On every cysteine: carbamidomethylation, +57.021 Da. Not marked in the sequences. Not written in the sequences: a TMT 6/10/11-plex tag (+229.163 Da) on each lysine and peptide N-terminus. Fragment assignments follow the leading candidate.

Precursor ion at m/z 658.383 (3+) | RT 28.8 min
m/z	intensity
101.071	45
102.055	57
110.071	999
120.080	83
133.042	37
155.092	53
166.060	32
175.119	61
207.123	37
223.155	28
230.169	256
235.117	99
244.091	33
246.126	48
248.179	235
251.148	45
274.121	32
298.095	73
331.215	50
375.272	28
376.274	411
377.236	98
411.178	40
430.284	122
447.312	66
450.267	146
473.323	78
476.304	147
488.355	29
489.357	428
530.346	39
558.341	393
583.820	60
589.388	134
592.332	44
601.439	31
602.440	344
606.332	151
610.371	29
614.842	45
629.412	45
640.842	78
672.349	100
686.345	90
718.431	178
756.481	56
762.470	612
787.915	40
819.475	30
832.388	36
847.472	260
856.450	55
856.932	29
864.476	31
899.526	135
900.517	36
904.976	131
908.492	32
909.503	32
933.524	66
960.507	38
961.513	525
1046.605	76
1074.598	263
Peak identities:
376.274,y1
489.357,y2
602.440,y3
762.470,y4
899.526,y5
450.267,y5 2+
377.236,b1
476.304,b2
589.388,b3
718.431,b4
847.472,b5
961.513,b6
1074.598,b7
606.332,b8 2+
686.345,b9 2+
819.475,a5
933.524,a6
1046.605,a7
223.155,LH-CO internal
244.091,EN internal
246.126,CI-CO internal
251.148,LH internal
274.121,CI internal
298.095,HC internal
411.178,LHC internal
102.055,imm. E
110.071,imm. H
120.080,imm. F
133.042,imm. C(cam)
230.169,whole tag
What it could be:
  FVIEENLHCIIK (99%)
Formula: C85[13C]8H151N19[15N]2O23S; Theoretical neutral mass: 1972.1221 Da; Backbone bonds with an ion: 11 of 11; Organism: Gallus gallus

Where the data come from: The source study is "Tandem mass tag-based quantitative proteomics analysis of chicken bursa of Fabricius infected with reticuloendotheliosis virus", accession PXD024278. This sample is of Gallus gallus origin. Bursa ground in liquid nitrogen, TCA/acetone precipitation, SDS lysis, trypsin digestion, TMT labelling and pooling, high-pH reversed-phase fractionation into 6 fractions; nanoLC (EASY-nLC 1000) Q Exactive Plus DDA. Enzyme: trypsin. These are HCD spectra acquired on Q Exactive Plus.